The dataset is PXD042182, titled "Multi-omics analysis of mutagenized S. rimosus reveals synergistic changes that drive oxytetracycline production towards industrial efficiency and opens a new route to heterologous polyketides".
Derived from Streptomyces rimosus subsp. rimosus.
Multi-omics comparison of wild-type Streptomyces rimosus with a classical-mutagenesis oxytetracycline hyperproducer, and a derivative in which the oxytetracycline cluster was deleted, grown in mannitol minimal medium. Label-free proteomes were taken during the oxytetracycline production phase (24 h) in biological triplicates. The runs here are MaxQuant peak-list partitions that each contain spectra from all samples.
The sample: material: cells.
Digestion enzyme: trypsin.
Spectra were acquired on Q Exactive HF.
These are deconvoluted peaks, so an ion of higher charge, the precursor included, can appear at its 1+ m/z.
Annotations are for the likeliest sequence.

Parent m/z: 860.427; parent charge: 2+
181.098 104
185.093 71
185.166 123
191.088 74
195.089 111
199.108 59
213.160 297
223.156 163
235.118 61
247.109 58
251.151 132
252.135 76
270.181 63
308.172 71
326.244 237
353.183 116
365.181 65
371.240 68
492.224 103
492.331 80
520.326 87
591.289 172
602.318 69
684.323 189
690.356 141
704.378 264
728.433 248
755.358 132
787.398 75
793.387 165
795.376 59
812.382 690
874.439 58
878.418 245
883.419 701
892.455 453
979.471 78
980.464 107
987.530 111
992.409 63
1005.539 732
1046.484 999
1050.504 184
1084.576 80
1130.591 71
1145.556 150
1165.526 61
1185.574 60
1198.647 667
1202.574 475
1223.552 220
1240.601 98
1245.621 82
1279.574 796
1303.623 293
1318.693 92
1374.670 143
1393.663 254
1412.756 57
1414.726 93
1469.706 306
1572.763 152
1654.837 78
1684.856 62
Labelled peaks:
728.433 → y6
1130.591 → y9
1245.621 → y10
1469.706 → y12
251.151 → b2
1202.574 → b10
371.240 → y3-18
223.156 → a2
Best candidate: HISHDWTDPLETLR
Confidence in the match: fairly high, 90%
Elemental formula: C76H114N22O24
Calculated monoisotopic mass: 1718.8376 Da
Intensity explained: 12%
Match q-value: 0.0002
Source protein: Chaperone protein HtpG (htpG, A0ABY3Z9B6)